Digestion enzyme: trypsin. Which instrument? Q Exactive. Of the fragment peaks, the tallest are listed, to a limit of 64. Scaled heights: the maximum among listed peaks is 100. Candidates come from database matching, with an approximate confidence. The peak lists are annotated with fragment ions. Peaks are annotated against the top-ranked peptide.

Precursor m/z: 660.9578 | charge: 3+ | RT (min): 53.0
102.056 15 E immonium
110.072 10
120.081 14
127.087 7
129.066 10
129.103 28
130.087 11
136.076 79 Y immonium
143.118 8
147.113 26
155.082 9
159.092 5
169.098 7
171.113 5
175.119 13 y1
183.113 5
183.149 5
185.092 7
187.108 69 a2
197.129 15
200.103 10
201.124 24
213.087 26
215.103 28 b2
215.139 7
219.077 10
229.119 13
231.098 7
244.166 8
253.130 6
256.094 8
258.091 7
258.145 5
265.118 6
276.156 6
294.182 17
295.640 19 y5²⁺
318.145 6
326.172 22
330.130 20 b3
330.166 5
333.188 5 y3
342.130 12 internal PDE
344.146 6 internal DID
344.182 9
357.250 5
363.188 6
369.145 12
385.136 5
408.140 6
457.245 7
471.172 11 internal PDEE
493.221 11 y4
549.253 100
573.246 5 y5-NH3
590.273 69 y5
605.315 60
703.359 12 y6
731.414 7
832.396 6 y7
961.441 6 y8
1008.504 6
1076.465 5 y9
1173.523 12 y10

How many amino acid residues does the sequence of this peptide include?
17 residues.

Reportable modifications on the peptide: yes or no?
Yes. What should be reported: carbamidomethylation on C14.

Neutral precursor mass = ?
1979.852 Da, i.e. (m/z − 1.00728) × 3.

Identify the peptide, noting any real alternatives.
1. DVDIDSYPDEELPC(+57.02)SAR: very high, 99%